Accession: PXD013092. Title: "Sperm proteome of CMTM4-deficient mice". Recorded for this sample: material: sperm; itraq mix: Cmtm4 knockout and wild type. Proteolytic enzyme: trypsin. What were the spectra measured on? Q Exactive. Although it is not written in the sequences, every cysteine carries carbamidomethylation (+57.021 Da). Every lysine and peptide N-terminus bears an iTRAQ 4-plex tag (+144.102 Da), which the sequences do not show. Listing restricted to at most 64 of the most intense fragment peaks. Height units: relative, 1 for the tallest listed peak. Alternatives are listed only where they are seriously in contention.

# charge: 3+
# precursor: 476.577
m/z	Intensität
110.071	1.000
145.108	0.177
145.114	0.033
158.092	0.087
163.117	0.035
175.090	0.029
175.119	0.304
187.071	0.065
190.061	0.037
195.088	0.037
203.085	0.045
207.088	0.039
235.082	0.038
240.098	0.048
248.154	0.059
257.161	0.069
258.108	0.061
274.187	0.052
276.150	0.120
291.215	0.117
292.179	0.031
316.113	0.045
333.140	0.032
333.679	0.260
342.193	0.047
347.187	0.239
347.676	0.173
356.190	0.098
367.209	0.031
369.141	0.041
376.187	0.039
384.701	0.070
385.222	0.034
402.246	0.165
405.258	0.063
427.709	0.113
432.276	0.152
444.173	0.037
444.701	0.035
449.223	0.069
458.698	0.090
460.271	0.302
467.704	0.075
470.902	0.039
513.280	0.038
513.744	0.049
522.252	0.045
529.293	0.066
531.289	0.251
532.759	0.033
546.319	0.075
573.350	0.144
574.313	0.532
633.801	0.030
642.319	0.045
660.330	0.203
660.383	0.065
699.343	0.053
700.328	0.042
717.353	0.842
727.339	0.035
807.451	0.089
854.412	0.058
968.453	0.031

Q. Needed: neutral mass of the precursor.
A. Using (m/z − 1.00728) × 3, the mass is 1426.709 Da.

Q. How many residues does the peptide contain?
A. 11 amino acid residues.

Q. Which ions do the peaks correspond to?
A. y1 +R 175.12 | y2 +V 274.19 | y3 +Q 402.25 | y4 +E 531.29 | y5 +E 660.33 | y6 +G 717.35 | y7 +H 854.41 | y7++ 427.71 | y8 +N 968.45 | b1 +M 276.15 | b2 +A 347.19 | b3 +L 460.27 | b4 +N 574.31 | b5++ +H 356.19 | b6++ +G 384.70 | b7++ +E 449.22 | b8++ +E 513.74 | y1-NH3 158.09 | y2-NH3 257.16 | y3-NH3 385.22 | y4-H2O 513.28 | y5-H2O 642.32 | y6-H2O 699.34 | y6-NH3 700.33 | y9-NH3++ 532.76 | b5-NH3++ 347.68 | b6-NH3++ 376.19 | a1 248.15 | a3 432.28 | a4 546.32 | p-NH3+++ 470.90 | int GE 187.07 | int HG 195.09 | int EQ-H2O 240.10 | int EQ 258.11 | int GEE 316.11 | int GEEQ 444.17 | imm(H) 110.07 | cleaved tag 145.11

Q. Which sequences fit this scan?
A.
1. MALNHGEEQVR | 99%

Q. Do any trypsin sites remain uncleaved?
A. There are none.

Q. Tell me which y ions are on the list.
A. y1, y2, y3, y4, y5, y6, y7 and y8.

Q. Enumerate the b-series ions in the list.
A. b1, b2, b3, b4, b5, b6, b7 and b8.